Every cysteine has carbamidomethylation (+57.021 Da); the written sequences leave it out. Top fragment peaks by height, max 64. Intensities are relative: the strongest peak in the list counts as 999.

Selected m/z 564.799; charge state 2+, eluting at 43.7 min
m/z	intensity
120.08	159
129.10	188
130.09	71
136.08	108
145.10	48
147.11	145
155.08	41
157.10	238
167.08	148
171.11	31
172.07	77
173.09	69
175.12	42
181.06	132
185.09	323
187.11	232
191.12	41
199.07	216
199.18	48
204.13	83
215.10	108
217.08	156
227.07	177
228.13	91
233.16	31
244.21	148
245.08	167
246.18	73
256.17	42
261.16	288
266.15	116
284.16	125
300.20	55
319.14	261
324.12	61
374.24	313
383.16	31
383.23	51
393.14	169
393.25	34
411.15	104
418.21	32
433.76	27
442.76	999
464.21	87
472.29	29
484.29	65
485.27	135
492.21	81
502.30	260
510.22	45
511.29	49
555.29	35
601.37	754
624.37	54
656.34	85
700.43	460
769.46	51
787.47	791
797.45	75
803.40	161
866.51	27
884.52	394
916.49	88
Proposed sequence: EDPSVVQLGGK (99%)
Mods: none; Molecular formula: C48H81N13O18; Intensity explained: 73%; Bond coverage: 9 of 10; Protein: Rab family GTPase (EHI_143650, A0A8U0WP91); Location: 184-194; Measured neutral mass: 1127.583 Da; Order not shown by the fragments: E1-D2
Peak assignments: 129.10 -> y1-H2O, 130.09 -> y1-NH3, 147.11 -> y1, 157.10 -> PS-CO internal, 167.08 -> PS-H2O internal, 171.11 -> LG internal, 185.09 -> PS internal, 187.11 -> y2-NH3, 204.13 -> y2, 217.08 -> a2, 227.07 -> b2-H2O, 228.13 -> VQ internal, 245.08 -> b2, 261.16 -> y3, 266.15 -> PSV-H2O internal, 284.16 -> PSV internal, 324.12 -> b3-H2O, 374.24 -> y4, 383.23 -> PSVV internal, 411.15 -> b4-H2O, 433.76 -> y9-H2O++, 442.76 -> y9++, 485.27 -> y5-NH3, 502.30 -> y5, 510.22 -> b5-H2O, 511.29 -> PSVVQ internal, 601.37 -> y6, 624.37 -> PSVVQL internal, 700.43 -> y7, 769.46 -> y8-H2O, 787.47 -> y8, 866.51 -> y9-H2O, 884.52 -> y9

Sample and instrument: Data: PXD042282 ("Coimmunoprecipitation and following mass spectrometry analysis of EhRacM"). The specimen is from Entamoeba histolytica HM-1:IMSS. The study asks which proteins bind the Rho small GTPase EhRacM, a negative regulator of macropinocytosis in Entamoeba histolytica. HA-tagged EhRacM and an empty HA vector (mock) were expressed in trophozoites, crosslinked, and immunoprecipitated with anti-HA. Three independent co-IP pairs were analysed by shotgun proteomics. The sample: strain: HM-1:IMSS; material: trophozoites; genotype: empty vector (pEhEx-HA mock); treatment: DSP crosslinking; medium: BIS medium; extract: anti-HA co-immunoprecipitation eluate. Digestion was done with trypsin. The peptides were measured on Orbitrap Fusion Lumos.